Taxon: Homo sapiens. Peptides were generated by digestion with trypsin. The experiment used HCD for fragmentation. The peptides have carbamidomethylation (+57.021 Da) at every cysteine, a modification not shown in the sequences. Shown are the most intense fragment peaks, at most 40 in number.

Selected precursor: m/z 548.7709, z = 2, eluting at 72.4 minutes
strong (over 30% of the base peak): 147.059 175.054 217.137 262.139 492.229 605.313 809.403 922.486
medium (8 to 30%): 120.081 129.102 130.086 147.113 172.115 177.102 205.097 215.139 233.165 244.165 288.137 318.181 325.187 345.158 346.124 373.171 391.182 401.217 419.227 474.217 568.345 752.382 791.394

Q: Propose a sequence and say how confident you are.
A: (+43.01)-MIGFLTEDK, very high, 99%

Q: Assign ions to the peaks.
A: [(120.081, "Imm-F"), (129.102, "y1-H2O"), (130.086, "y1-NH3"), (147.059, "a1"), (147.113, "y1"), (175.054, "b1"), (177.102, "GF-CO internal"), (205.097, "GF internal"), (215.139, "LT internal"), (262.139, "y2"), (288.137, "b2"), (318.181, "IGF internal"), (345.158, "b3"), (346.124, "TED internal"), (373.171, "y3-H2O"), (391.182, "y3"), (419.227, "GFLT internal"), (474.217, "b4-H2O"), (492.229, "b4"), (605.313, "b5"), (752.382, "y6"), (791.394, "y7-H2O"), (809.403, "y7"), (922.486, "y8")]

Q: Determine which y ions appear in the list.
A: y1, y2, y3, y6, y7 and y8.

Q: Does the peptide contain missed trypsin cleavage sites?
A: It has none.